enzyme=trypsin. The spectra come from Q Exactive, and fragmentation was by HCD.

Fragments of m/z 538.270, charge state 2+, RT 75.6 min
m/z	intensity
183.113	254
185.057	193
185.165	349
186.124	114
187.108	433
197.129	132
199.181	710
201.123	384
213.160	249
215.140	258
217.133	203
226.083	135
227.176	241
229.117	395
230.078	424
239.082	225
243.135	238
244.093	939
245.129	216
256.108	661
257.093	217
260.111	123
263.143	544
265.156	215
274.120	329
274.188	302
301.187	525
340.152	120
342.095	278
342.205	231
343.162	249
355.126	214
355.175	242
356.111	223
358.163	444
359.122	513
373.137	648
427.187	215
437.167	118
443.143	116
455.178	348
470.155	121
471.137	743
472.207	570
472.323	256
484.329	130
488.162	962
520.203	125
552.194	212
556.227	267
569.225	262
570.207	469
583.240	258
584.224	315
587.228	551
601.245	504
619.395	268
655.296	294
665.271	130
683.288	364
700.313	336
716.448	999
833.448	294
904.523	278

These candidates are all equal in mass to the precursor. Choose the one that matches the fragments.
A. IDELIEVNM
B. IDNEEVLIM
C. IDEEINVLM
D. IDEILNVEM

Select B (IDNEEVLIM).

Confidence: 0.99
Fragment ions:
a2+: 201.123
b2+: 229.117
y2-H2O+: 245.129
y2+: 263.143
b3+: 343.162
b4-NH3+: 455.178
b4+: 472.207
b5-H2O+: 583.240
b5-NH3+: 584.224
b5+: 601.245
b6-NH3+: 683.288
b6+: 700.313